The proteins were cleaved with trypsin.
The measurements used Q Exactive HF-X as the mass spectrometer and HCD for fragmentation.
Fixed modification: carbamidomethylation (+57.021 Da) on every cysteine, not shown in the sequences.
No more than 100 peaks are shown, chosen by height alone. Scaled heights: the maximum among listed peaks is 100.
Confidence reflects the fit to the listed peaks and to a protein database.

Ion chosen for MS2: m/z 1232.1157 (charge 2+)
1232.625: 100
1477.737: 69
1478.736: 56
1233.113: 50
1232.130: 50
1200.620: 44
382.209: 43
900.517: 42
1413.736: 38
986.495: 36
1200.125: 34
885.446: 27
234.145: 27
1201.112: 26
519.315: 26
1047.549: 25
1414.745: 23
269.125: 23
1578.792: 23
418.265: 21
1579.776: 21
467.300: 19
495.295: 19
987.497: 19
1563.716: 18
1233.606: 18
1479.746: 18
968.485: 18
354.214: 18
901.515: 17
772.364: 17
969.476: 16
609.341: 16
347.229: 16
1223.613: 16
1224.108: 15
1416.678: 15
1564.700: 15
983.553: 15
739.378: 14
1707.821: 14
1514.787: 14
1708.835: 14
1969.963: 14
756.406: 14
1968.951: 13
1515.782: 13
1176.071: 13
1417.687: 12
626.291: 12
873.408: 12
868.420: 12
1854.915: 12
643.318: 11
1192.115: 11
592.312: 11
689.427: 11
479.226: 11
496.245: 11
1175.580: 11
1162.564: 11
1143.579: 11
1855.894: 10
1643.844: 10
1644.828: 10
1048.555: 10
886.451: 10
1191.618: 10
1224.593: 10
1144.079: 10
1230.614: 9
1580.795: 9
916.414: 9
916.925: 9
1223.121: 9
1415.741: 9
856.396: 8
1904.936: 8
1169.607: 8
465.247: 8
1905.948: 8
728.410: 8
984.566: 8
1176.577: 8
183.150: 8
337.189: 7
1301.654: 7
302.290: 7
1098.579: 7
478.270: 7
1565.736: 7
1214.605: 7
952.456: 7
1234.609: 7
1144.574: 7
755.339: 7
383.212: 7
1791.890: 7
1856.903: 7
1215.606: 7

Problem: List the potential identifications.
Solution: LPGNLNFETPFADM(ox)PNGLTAISK - 99%

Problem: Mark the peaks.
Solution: a(2) (183.15), y(2) (234.15), int. PGN (269.13), y(3) (347.23), a(4) (354.21), b(4) (382.21), b(4)+i (383.21), y(4) (418.27), a(5) (467.30), b(5)-NH3 (478.27), b(5) (495.30), y(5) (519.32), b(6)-NH3 (592.31), b(6) (609.34), int. PGNLNF (643.32), y(7) (689.43), a(7) (728.41), y(14)²⁺ (739.38), b(7) (756.41), b(8)-NH3 (868.42), b(8) (885.45), b(8)+i (886.45), y(9) (900.52), y(9)+i (901.52), b(9)-H2O (968.49), b(9)-NH3 (969.48), y(10)-CH4SO (983.55), b(9) (986.50), b(9)+i (987.50), y(10) (1047.55), y(10)+i (1048.56), y(11)-CH4SO (1098.58), y(22)-CH4SO²⁺ (1143.58), y(22)-CH4SO²⁺+i (1144.08), y(22)-CH4SO²⁺+2i (1144.57), y(11) (1162.56), y(22)²⁺ (1175.58), prec-CH4SO²⁺ (1200.13), prec-CH4SO²⁺+i (1200.62), prec-CH4SO²⁺+2i (1201.11), prec-H2O²⁺ (1223.12), prec-NH3²⁺ (1223.61), prec-NH3²⁺+i (1224.11), b(12) (1301.65), y(14)-CH4SO (1413.74), y(14)-CH4SO+i (1414.75), y(14)-CH4SO+2i (1415.74), b(13) (1416.68), b(13)+i (1417.69), y(14) (1477.74), y(14)+i (1478.74), y(14)+2i (1479.75), y(15)-CH4SO (1514.79), y(15)-CH4SO+i (1515.78), b(14) (1563.72), y(15) (1578.79), y(16) (1707.82), y(16)+i (1708.84), y(17) (1854.92), y(18)-CH4SO (1904.94), y(18)-CH4SO+i (1905.95), y(18) (1968.95), y(18)+i (1969.96)

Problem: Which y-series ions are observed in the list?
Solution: y2, y3, y4, y5, y7, y9, y10, y11, y14, y15, y16, y17, y18 and y22.

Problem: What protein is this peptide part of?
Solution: Chlorophyll binding protein (LHC, D7FKU4), residues 99 to 121.